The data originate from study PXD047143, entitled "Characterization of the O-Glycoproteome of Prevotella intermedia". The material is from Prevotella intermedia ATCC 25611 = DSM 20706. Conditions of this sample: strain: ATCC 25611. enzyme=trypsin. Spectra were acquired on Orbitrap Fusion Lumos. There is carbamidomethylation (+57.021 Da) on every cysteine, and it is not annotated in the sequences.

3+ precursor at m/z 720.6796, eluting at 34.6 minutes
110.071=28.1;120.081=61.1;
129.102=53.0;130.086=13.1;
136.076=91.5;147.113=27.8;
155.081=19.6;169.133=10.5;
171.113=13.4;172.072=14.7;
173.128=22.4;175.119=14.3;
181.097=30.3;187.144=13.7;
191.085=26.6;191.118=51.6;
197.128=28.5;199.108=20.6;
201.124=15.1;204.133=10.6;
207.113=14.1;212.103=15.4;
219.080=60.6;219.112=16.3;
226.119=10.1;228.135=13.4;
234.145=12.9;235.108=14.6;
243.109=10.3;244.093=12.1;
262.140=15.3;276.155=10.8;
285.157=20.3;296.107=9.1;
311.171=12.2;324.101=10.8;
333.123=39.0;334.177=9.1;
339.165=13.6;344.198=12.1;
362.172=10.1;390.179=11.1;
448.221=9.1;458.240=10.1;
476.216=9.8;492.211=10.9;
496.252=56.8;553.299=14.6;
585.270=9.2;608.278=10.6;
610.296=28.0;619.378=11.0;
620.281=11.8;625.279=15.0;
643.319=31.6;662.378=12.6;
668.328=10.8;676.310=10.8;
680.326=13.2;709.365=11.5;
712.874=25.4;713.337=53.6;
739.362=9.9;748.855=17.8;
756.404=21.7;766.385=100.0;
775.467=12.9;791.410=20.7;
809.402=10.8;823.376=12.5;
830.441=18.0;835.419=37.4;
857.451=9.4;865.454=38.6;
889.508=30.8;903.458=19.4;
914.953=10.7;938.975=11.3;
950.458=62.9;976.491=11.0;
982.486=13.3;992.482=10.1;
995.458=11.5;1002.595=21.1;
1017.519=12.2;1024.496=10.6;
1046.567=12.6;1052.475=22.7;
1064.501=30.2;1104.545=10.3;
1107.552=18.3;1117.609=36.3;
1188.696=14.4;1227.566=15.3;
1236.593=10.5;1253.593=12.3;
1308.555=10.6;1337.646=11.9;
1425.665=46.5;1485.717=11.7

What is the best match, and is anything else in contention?
M(ox)ANPVFFTENQVGVNPHDK
Chance of being right: 99%

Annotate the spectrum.
imm. H = 110.071 | imm. F = 120.081 | y1-18 = 129.102 | y1-17 = 130.086 | y1 = 147.113 | b2-64 = 155.081 | a2 = 191.085 | b2 = 219.080 | y2 = 262.140 | int(QVG) = 285.157 | int(NPV) = 311.171 | b3 = 333.123 | int(PVF) = 344.198 | int(NPVF) = 458.240 | int(FTEN) = 492.211 | y4 = 496.252 | y5 = 610.296 | b6 = 676.310 | y6 = 709.365 | y7 = 766.385 | b7 = 823.376 | y8 = 865.454 | y9-17 = 976.491 | y10 = 1107.552 | y11 = 1236.593 | y12 = 1337.646
Probable co-eluting peptide: HKVPTDMVSIGCPIAYDEK, charge 3, m/z 720.69; its peaks: y2 = 276.155 | y5 = 625.279 | b7 = 809.402 | y7 = 835.419 | y8 = 995.458 | y9 = 1052.475